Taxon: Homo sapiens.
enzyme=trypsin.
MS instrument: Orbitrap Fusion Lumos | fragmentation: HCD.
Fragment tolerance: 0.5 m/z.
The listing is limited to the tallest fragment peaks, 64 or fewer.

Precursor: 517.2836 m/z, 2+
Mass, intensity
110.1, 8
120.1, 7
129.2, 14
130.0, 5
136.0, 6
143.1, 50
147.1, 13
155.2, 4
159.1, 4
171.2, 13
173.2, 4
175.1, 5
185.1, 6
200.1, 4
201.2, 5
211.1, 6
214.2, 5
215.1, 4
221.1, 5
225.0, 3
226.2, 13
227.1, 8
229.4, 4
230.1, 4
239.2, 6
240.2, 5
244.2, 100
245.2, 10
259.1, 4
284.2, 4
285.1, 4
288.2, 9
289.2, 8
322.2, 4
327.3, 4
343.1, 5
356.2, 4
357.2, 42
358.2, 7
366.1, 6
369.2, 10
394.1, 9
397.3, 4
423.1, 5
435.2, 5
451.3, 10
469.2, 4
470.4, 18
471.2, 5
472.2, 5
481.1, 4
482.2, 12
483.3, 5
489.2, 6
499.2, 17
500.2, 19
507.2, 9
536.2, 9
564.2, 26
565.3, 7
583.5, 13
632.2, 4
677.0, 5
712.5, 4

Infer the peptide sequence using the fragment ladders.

With m/z 517.2836 and charge 2+, the precursor has a neutral mass of 1032.553 Da.

The y series is read from the C-terminus and starts from water plus a proton (19.018):
y1 147.1: +128.1 = K/Q
y2 244.2: +97.1 = P
y3 357.2: +113.0 = L/I
y4 470.4: +113.2 = L/I
y5 583.5: +113.1 = L/I
y6 712.5: +129.0 = E
Last y ion to MH+: 321.1 = a gap, left open

b series read N-terminus first; origin at a proton (1.007):
b2 171.2: +170.2 = a mass that would fit A + V, or G + L/I
b? 322.2: +151.0 = a gap, left open
b? 451.3: +129.1 = E
b? 564.2: +112.9 = L/I

Putting the steps together: <gap 170.2><gap 151.0>ELLLP(K/Q). This is not a full sequence. L = Leu or Ile.

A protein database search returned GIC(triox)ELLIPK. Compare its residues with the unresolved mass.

GI weighs 170.106, for the gap of 170.2.
C(triox) weighs 150.994, for the gap of 151.0.
Calculated mass 1032.553 Da; observed 1032.553 Da.

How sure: 0.90
Marked peaks: {"244.2": "y2", "143.1": "a2", "357.2": "y3", "564.2": "b5", "470.4": "y4", "129.2": "y1-H2O", "171.2": "b2", "147.1": "y1", "226.2": "y2-H2O", "583.5": "y5", "451.3": "b4", "358.2": "y3 M+1", "565.3": "b5 M+1", "471.2": "y4 M+1", "322.2": "b3", "712.5": "y6"}